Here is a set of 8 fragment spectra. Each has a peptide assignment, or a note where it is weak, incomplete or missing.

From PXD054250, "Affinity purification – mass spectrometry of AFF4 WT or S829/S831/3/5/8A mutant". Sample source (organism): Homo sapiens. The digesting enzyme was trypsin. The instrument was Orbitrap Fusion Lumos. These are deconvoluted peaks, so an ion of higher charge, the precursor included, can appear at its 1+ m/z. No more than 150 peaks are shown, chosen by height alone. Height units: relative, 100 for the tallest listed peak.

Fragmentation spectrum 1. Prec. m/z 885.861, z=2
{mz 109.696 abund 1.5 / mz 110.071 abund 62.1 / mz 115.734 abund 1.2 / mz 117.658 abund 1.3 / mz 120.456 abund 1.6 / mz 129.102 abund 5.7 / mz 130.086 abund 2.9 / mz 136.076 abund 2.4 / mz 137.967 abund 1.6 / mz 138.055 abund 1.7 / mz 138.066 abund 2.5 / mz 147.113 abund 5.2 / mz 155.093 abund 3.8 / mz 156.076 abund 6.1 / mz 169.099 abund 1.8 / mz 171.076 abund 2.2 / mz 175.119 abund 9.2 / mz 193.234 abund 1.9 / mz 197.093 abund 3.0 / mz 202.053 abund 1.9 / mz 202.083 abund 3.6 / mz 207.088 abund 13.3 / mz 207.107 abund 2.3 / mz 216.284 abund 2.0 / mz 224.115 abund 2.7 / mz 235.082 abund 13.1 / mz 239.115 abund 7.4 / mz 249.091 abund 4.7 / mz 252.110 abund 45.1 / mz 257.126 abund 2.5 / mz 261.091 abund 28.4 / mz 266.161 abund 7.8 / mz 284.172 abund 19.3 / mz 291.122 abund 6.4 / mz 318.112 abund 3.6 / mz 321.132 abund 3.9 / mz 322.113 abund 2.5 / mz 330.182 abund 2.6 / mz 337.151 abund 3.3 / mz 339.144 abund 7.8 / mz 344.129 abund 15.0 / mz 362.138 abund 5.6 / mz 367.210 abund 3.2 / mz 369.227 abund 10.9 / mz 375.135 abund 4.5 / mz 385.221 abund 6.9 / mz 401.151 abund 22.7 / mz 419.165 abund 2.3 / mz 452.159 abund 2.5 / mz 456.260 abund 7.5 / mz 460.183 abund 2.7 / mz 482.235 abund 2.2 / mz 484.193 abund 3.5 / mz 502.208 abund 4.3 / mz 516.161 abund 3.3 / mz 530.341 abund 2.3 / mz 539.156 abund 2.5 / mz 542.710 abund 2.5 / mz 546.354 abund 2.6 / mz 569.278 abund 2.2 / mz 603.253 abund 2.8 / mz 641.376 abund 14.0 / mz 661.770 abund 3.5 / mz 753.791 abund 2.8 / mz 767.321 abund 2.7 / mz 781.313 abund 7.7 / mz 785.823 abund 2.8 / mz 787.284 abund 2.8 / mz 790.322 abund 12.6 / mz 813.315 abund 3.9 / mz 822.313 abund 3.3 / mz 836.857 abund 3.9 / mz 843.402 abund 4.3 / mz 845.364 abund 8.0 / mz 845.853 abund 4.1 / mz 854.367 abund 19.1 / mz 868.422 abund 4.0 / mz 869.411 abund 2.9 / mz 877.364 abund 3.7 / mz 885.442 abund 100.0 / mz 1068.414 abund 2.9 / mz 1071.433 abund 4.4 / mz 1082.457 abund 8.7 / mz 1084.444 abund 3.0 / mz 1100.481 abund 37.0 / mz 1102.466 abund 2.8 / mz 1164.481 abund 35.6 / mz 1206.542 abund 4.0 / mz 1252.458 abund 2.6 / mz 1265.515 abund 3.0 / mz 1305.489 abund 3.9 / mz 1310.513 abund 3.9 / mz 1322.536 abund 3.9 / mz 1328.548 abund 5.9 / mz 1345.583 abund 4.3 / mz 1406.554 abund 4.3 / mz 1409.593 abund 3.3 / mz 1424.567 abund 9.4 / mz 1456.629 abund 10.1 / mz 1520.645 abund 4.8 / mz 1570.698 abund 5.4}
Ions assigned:
147.113,y1 +K
385.221,y3 +HT
1164.481,y10
1265.515,y11 +T
1409.593,y13 +GS
261.091,b2 +(ac)-AM(ox)
362.138,b3 +T
419.165,b4 +G
129.102,y1-H2O
130.086,y1-NH3
367.210,y3-H2O
482.235,y4-NH3
569.278,y5-NH3
843.402,y8-CH4SO
1100.481,y10-CH4SO
1345.583,y13-CH4SO
197.093,b2-CH4SO
344.129,b3-H2O
401.151,b4-H2O
321.132,int. SNH-H2O
339.144,int. SNH
110.071,imm H
Candidate peptides: {"(ac)-AM(ox)TGSTPC(cam)SSM(ox)SNHTK": 0.80, "(ac)-AM(ox)TGSTPC(cam)SSM(ox)SNTHK": 0.05}
The order of two neighbouring residues is in doubt.
Observed mass: 1769.707 Da

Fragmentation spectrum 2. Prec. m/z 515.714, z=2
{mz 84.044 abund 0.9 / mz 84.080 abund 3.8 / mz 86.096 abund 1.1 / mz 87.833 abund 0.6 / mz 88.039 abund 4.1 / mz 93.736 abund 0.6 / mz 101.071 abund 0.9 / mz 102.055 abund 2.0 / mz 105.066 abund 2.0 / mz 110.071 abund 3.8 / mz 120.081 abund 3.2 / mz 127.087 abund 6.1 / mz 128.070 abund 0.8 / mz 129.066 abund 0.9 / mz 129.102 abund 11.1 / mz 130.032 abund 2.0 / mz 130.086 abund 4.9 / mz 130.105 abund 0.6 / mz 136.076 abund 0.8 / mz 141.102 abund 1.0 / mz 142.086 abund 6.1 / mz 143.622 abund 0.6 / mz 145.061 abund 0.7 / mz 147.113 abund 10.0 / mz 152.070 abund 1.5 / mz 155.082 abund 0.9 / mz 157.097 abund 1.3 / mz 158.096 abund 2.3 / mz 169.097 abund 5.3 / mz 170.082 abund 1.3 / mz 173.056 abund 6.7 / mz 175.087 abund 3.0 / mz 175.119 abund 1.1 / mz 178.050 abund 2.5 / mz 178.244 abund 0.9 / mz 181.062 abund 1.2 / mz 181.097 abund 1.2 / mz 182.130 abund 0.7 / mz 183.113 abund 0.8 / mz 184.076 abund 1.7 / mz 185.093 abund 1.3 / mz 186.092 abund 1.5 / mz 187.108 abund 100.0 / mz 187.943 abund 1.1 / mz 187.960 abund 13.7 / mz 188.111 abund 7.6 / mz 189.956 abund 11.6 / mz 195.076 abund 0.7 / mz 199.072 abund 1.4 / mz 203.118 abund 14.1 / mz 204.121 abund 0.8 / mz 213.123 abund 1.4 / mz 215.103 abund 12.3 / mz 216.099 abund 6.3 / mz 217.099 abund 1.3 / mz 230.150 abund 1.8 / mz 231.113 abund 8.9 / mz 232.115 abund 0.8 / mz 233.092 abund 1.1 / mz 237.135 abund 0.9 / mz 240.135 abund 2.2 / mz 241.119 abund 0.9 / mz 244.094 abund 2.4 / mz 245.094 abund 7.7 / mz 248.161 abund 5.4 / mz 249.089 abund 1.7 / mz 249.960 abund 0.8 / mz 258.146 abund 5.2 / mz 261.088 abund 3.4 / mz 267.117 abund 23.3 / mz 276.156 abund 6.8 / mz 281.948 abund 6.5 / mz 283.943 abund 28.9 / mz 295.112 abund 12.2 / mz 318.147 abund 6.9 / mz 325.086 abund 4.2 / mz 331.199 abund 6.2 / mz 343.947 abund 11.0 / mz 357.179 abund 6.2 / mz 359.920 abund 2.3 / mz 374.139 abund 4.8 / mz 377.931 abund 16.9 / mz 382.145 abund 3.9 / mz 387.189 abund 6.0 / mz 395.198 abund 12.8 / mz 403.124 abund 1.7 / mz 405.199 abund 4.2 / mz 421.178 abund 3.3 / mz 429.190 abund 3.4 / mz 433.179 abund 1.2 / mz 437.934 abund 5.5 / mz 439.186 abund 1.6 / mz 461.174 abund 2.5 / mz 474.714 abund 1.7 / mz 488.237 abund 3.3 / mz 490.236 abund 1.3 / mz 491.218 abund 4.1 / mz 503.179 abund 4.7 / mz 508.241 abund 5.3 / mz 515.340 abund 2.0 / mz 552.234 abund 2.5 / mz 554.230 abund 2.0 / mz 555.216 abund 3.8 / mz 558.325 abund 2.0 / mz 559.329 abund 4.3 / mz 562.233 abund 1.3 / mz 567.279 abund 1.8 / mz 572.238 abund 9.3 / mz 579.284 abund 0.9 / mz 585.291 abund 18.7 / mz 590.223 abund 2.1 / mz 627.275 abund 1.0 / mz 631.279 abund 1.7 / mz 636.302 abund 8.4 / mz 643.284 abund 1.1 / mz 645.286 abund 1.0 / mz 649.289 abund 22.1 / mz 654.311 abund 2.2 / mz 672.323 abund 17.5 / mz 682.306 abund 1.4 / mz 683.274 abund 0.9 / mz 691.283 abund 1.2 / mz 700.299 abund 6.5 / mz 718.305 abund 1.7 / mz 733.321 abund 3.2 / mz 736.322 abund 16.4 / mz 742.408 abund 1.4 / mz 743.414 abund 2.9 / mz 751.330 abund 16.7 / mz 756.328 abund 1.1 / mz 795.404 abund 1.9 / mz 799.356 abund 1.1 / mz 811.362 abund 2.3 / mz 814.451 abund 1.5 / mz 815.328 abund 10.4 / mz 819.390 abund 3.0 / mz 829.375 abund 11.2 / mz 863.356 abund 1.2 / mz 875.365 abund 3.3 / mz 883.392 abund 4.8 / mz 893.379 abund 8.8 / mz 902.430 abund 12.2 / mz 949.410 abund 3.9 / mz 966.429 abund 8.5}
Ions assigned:
147.113,y1 +K
276.156,y2 +E
405.199,y3 +E
552.234,y4 +M(ox)
649.289,y5 +P
736.322,y6 +S
883.392,y7 +F
295.112,b2 +M(ox)F
382.145,b3 +S
129.102,y1-H2O
130.086,y1-NH3
258.146,y2-H2O
387.189,y3-H2O
488.237,y4-CH4SO
585.291,y5-CH4SO
631.279,y5-H2O
672.323,y6-CH4SO
718.305,y6-H2O
819.390,y7-CH4SO
231.113,b2-CH4SO
318.147,b3-CH4SO
562.233,b5-CH4SO
691.283,b6-CH4SO
267.117,a2
84.044,imm E-H2O
84.080,imm K-NH3
102.055,imm E
120.081,imm F
130.105,y1-H2O M+1
232.115,b2-CH4SO M+1
Candidate peptides: {"M(ox)FSPM(ox)EEK": 0.99}
Mods: oxidation on M1 and oxidation on M5
Elemental formula: C43H67N9O16S2
Calculated mass: 1029.4147 Da
Explained intensity: 28%
Observed mass: 1029.413 Da

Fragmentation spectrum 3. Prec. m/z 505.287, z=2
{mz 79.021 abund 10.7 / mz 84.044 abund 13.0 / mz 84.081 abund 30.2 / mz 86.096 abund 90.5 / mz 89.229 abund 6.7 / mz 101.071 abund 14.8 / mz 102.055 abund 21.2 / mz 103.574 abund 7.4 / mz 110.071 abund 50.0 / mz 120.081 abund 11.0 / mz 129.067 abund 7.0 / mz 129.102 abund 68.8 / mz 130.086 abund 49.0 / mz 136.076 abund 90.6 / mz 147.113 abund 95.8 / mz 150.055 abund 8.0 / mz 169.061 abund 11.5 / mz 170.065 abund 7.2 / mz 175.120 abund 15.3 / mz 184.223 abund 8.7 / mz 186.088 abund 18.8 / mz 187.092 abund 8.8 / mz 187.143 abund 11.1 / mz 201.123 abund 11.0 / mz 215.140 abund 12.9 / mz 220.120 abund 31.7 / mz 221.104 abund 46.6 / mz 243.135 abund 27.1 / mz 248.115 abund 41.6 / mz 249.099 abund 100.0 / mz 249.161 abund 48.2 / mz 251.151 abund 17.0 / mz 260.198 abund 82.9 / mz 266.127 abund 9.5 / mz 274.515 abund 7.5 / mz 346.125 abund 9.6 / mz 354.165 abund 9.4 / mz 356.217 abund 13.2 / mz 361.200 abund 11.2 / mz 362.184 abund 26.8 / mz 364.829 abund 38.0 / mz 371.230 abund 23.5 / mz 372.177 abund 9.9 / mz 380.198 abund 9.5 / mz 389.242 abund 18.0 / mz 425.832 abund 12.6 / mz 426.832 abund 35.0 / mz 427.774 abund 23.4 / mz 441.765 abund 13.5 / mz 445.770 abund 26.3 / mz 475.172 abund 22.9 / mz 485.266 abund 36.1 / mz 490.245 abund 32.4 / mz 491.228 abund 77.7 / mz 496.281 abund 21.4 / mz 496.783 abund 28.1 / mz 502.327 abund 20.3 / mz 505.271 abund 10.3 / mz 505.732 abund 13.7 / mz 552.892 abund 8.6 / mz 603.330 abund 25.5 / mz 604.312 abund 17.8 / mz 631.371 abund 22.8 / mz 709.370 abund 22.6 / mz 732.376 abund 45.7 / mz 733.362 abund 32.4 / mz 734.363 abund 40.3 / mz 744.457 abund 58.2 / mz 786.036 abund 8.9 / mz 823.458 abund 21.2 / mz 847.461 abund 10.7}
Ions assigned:
147.113,y1 +K
260.198,y2 +L
389.242,y3 +E
502.327,y4 +I
631.371,y5 +E
744.457,y6 +L
266.127,b2 +QH
129.102,y1-H2O
130.086,y1-NH3
371.230,y3-H2O
248.115,b2-H2O
249.099,b2-NH3
361.200,b3-H2O
362.184,b3-NH3
490.245,b4-H2O
491.228,b4-NH3
603.330,b5-H2O
604.312,b5-NH3
732.376,b6-H2O
733.362,b6-NH3
101.071,a1
496.281,prec-H2O++
496.783,prec-NH3++
215.140,int. LE-CO
243.135,int. LE
251.151,int. HL
372.177,int. EIE
380.198,int. HLE
485.266,int. LEIE
84.044,imm E-H2O
84.081,imm K-NH3
86.096,imm L/I
102.055,imm E
110.071,imm H
Candidate peptides: {"QHLEIELK": 0.99}
Mods: none
Elemental formula: C45H76N12O14
Calculated mass: 1008.5604 Da
Explained intensity: 64%
Observed mass: 1008.559 Da

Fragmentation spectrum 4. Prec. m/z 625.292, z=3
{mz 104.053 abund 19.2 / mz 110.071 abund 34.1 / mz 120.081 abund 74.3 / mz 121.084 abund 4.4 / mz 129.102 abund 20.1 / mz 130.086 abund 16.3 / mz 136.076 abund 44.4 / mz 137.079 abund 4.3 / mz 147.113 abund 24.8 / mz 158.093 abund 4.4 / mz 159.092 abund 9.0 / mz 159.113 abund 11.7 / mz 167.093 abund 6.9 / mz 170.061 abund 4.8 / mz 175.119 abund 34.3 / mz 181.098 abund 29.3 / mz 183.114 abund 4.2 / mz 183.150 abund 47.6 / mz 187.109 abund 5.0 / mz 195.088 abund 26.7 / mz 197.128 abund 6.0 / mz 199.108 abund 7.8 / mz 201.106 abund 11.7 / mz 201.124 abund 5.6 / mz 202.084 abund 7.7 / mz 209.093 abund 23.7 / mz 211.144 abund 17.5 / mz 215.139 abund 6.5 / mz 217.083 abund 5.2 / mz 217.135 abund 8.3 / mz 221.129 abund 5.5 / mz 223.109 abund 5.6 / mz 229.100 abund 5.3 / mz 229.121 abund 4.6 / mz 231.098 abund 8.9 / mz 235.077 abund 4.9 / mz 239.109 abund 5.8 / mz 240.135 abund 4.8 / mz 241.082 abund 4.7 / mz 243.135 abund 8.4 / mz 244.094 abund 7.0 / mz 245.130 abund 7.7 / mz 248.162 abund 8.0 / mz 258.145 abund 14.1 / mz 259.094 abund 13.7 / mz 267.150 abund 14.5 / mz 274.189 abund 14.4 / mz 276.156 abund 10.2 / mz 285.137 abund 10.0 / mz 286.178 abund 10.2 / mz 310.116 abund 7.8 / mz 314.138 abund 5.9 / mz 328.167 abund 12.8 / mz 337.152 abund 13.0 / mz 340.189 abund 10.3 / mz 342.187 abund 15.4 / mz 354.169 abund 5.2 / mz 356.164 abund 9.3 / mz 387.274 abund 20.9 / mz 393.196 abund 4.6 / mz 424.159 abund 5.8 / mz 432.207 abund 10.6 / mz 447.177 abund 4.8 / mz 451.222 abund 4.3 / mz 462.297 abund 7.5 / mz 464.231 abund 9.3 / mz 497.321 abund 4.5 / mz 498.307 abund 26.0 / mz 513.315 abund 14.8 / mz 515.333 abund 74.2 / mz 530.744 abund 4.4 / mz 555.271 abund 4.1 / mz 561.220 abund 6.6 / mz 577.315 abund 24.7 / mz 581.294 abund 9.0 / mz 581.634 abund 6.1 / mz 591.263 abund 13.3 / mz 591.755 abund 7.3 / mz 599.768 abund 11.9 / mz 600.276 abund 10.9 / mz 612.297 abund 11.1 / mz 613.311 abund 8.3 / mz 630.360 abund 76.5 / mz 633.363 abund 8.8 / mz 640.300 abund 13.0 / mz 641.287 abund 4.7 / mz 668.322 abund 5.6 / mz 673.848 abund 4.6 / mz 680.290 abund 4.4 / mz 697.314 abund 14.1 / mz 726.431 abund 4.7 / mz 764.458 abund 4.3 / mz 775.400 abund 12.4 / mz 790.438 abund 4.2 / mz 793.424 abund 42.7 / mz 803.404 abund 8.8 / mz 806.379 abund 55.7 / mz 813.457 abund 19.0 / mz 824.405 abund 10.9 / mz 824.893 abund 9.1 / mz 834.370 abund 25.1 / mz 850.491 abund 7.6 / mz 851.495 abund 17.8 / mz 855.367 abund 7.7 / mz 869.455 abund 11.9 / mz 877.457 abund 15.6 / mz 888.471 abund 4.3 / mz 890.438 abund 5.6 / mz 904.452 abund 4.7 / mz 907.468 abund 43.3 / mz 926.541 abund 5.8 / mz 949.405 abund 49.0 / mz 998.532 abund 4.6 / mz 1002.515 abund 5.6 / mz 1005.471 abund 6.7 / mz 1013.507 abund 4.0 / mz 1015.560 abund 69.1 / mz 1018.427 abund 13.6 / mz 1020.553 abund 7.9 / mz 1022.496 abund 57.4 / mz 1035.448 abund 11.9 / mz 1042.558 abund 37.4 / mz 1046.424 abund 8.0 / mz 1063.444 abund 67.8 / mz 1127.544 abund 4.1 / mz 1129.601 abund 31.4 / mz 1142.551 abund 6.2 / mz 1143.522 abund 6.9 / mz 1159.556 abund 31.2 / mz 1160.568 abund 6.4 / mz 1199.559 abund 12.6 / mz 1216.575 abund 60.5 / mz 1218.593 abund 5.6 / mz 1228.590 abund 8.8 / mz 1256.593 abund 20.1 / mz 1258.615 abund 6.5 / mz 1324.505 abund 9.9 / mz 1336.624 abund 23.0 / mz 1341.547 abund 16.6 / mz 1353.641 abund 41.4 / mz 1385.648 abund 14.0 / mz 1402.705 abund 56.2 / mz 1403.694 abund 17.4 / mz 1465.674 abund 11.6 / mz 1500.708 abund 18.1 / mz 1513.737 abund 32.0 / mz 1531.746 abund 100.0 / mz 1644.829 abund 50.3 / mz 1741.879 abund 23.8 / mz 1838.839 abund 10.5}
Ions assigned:
175.119,y1 +R
274.189,y2 +V
387.274,y3 +L
515.333,y4 +Q
630.360,y5 +D
793.424,y6 +Y
907.468,y7 +N
1022.496,y8 +D
1159.556,y9 +H
1216.575,y10 +G
1353.641,y11 +H
1500.708,y12 +F
158.093,y1-NH3
497.321,y4-H2O
498.307,y4-NH3
890.438,y7-NH3
1005.471,y8-NH3
1199.559,y10-NH3
600.276,y10-NH3++
668.322,y11-H2O++
209.093,b2-H2O
356.164,b3-H2O
697.314,b6-H2O
834.370,b7-H2O
949.405,b8-H2O
1063.444,b9-H2O
1341.547,b11-H2O
199.108,a2
167.093,int. HG-CO
195.088,int. HG
217.135,int. PF-CO
244.094,int. DQ
245.130,int. PF
285.137,int. FH
310.116,int. GHD
424.159,int. GHDN
432.207,int. FFH
447.177,int. HGHD
110.071,imm H
120.081,imm F
136.076,imm Y
121.084,imm F M+1
137.079,imm Y M+1
1160.568,y9 M+1
Candidate peptides: {"EPFFHGHDNYDQLVR": 0.99}
Mods: none
Elemental formula: C85H116N24O25
Calculated mass: 1872.8543 Da
Explained intensity: 43%
Observed mass: 1872.854 Da

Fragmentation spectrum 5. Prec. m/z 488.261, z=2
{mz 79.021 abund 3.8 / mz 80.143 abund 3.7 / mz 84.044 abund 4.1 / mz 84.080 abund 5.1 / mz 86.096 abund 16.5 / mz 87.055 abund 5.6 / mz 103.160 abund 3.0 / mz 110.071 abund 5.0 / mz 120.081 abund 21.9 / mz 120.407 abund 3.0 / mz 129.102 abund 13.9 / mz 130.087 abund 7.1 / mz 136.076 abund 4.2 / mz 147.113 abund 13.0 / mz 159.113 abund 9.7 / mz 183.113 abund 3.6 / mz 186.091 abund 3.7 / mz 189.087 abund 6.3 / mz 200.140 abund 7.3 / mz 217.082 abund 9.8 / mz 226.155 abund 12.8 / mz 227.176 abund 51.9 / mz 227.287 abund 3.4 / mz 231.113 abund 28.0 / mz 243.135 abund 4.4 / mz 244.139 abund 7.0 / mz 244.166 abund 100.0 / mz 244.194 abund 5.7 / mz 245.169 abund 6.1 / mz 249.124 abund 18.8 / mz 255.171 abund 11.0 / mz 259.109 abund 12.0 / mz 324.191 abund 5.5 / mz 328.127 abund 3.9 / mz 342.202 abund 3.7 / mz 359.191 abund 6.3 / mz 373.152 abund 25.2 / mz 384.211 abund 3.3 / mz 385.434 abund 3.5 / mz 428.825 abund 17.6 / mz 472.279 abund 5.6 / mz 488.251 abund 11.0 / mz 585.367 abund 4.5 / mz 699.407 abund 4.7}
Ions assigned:
147.113,y1 +K
244.166,y2 +P
359.191,y3 +D
472.279,y4 +L
585.367,y5 +L
699.407,y6 +N
129.102,y1-H2O
130.087,y1-NH3
226.155,y2-H2O
259.109,b2-H2O
373.152,b3-H2O
249.124,a2
227.176,int. LL
342.202,int. LLD
84.044,imm E-H2O
84.080,imm K-NH3
86.096,imm L/I
87.055,imm N
120.081,imm F
245.169,y2 M+1
Candidate peptides: {"EFNLLDPK": 0.99}
Mods: none
Elemental formula: C45H70N10O14
Calculated mass: 974.5073 Da
Explained intensity: 67%
Observed mass: 974.507 Da

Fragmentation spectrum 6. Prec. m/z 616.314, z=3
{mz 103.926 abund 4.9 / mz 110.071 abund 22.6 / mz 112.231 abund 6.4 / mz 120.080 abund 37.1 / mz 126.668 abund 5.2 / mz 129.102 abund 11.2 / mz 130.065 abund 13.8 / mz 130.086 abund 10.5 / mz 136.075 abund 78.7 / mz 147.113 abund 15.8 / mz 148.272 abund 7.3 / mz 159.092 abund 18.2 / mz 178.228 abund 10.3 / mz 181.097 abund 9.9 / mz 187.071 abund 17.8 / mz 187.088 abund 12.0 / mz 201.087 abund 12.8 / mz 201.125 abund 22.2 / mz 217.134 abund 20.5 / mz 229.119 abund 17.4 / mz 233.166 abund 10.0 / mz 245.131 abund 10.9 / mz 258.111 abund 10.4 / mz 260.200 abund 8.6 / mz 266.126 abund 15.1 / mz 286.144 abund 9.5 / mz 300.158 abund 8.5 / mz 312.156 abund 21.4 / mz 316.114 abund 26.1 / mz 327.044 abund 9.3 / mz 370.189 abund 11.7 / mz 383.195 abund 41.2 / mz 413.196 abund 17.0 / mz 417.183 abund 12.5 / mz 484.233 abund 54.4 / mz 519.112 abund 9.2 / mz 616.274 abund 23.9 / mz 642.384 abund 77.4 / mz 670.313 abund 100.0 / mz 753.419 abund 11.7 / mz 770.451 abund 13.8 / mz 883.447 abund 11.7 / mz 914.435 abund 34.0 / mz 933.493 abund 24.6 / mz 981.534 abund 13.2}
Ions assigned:
147.113,y1 +K
260.200,y2 +I
642.384,y6
770.451,y7 +Q
266.126,b2 +HQ
413.196,b3 +F
484.233,b4 +A
670.313,b5 +W
914.435,b7 +PF
129.102,y1-H2O
130.086,y1-NH3
753.419,y7-NH3
187.071,int. DA
217.134,int. PF-CO
245.131,int. PF
300.158,int. DAI
312.156,int. PVD
383.195,int. PVDA
110.071,imm H
120.080,imm F
136.075,imm Y
159.092,imm W
Candidate peptides: {"HQFAWPFYQPVDAIK": 0.99}
Mods: none
Elemental formula: C91H123N21O21
Calculated mass: 1845.9202 Da
Explained intensity: 69%
Observed mass: 1845.920 Da

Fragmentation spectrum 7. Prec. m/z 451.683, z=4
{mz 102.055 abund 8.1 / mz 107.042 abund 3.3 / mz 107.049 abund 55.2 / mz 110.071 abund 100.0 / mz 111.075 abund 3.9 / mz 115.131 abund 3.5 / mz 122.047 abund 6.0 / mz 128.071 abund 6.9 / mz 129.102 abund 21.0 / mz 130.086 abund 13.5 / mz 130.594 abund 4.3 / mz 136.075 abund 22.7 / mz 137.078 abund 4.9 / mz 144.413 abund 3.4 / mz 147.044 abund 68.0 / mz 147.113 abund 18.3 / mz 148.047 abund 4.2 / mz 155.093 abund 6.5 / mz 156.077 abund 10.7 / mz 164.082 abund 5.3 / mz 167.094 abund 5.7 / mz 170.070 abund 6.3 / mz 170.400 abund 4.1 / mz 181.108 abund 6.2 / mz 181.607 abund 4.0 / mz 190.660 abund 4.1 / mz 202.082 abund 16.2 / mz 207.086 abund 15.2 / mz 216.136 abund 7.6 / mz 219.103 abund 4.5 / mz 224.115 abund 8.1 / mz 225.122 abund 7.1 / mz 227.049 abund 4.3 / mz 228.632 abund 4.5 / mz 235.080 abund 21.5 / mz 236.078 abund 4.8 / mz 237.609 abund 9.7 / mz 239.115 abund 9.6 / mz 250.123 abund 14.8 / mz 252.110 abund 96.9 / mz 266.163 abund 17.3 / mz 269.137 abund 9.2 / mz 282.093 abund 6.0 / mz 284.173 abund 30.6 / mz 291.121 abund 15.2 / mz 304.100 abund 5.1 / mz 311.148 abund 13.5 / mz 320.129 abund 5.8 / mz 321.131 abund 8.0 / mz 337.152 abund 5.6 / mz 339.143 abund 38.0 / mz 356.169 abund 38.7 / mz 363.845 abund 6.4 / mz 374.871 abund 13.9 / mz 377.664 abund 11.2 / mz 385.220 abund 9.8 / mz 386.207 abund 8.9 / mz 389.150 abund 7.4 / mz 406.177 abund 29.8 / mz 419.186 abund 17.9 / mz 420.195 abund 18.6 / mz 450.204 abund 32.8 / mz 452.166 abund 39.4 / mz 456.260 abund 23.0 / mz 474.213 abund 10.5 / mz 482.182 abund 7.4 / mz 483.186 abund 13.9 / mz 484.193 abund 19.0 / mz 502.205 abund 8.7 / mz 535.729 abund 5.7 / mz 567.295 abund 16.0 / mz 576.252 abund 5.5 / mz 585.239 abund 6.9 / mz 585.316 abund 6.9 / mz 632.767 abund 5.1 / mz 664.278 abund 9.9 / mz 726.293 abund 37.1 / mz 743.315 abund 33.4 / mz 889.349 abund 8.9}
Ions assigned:
147.113,y1 +K
129.102,y1-H2O
130.086,y1-NH3
474.213,y10-H2O++
136.075,imm Y
137.078,imm Y M+1
Candidate peptides: {"MGGGGAM(ox)NM(ox)GDPYGSGGQK": 0.30, "M(ox)GGGGAM(ox)NMGDPYGSGGQK": 0.15, "M(ox)GGGGAMNM(ox)GDPYGSGGQK": 0.10, "another sequence or form": 0.45}
The fragments leave the site open.
Observed mass: 1802.703 Da

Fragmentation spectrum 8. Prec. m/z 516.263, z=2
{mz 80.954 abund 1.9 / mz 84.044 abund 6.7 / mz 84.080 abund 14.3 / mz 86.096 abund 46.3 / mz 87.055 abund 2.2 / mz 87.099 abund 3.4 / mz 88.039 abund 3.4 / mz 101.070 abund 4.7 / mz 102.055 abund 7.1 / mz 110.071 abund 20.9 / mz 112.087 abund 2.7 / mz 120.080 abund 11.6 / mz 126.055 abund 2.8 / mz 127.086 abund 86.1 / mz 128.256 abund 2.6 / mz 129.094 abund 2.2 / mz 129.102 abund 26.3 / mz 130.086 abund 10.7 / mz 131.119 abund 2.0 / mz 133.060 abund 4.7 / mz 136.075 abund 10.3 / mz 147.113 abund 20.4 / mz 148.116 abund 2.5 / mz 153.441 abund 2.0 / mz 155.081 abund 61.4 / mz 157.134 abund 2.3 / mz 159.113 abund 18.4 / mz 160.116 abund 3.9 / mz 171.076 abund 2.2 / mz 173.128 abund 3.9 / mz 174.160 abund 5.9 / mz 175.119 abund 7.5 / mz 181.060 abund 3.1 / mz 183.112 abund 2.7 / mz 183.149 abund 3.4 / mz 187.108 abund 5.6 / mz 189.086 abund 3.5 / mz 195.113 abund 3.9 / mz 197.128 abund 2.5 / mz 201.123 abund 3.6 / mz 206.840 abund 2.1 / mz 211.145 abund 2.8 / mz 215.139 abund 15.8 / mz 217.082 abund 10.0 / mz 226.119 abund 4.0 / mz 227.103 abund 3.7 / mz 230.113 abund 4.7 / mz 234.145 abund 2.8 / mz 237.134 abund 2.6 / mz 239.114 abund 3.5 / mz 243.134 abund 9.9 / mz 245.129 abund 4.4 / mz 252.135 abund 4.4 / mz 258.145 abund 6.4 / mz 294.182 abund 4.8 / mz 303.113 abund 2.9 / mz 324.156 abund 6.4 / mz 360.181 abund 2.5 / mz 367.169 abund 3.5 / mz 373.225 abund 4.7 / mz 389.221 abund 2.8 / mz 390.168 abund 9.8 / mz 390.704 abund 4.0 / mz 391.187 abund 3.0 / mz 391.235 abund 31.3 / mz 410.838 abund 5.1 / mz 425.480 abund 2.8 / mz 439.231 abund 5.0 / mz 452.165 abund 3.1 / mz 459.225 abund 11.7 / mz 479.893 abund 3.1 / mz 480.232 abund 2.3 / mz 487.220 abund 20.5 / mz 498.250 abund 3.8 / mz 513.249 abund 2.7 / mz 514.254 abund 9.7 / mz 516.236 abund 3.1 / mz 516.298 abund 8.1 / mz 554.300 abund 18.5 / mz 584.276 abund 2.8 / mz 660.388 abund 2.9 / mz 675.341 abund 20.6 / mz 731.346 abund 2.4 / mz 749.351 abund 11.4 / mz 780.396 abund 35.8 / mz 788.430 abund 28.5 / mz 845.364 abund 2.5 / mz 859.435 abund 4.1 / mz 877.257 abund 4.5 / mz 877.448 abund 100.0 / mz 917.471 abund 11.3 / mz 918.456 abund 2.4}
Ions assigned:
147.113,y1 +K
294.182,y2 +F
391.235,y3 +P
554.300,y4 +Y
780.396,y6 +PE
390.704,y6++
877.448,y7 +P
439.231,y7++
155.081,b2 +GP
252.135,b3 +P
129.102,y1-H2O
130.086,y1-NH3
373.225,y3-H2O
859.435,y7-H2O
127.086,a2
195.113,int. PP
227.103,int. PE
245.129,int. PF
324.156,int. PPE
390.168,int. PEY
487.220,int. PPEY
584.276,int. PPPEY
731.346,int. PPEYPF
84.044,imm E-H2O
84.080,imm K-NH3
102.055,imm E
120.080,imm F
136.075,imm Y
148.116,y1 M+1
Candidate peptides: {"GPPPEYPFK": 0.99}
Mods: none
Elemental formula: C51H70N10O13
Calculated mass: 1030.5124 Da
Explained intensity: 57%
Observed mass: 1030.511 Da